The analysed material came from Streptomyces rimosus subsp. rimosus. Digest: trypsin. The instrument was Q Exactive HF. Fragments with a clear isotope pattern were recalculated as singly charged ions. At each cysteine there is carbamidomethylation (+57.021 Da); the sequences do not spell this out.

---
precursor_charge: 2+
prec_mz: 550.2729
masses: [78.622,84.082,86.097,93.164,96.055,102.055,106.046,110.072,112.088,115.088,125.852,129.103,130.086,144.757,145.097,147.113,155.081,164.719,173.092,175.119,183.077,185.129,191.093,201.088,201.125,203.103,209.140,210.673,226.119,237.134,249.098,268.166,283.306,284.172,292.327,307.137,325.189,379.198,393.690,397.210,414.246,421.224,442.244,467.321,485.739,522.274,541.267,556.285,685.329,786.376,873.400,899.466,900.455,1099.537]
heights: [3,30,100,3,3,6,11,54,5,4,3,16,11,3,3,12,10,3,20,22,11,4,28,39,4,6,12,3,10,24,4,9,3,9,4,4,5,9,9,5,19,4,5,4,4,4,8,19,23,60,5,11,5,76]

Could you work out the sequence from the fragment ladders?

The precursor's neutral mass is 1098.531 Da, given m/z 550.2729 and charge 2+.

y ladder as read from the C-terminus, with water plus a proton (19.018) as the base:
y1 147.113: +128.095 = K
y2 284.172: +137.059 = H
y4 442.244: +158.072 = tentatively A + S, or G + T, order unknown
y5 556.285: +114.041 = N
y6 685.329: +129.044 = E
y7 786.376: +101.047 = T
y8 899.466: +113.090 = L/I
Step from the final y ion to the whole peptide (MH+): 200.07 = tentatively A + E, order unknown

These singly charged ions give only part of the sequence: [200.07]LTEN[158.072]HK. Mass does not tell L from I, so L stands for either.

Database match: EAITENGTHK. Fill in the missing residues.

200.07: EA, 200.080 by calculation
158.072: GT, 158.069 by calculation
The whole peptide comes to 1098.531 Da, against 1098.531 measured.

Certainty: confident
Annotation: 86.097 -> imm. L/I, 1099.537 -> prec, 786.376 -> y7, 110.072 -> imm. H, 201.088 -> b2, 84.082 -> imm. K-NH3, 685.329 -> y6, 173.092 -> a2, 556.285 -> y5, 129.103 -> y1-H2O, 147.113 -> y1, 183.077 -> b2-H2O, 130.086 -> y1-NH3, 899.466 -> y8, 284.172 -> y2, 393.690 -> y7^2, 541.267 -> prec-H2O^2, 102.055 -> a1, 397.210 -> b4-H2O, 442.244 -> y4, 185.129 -> AI internal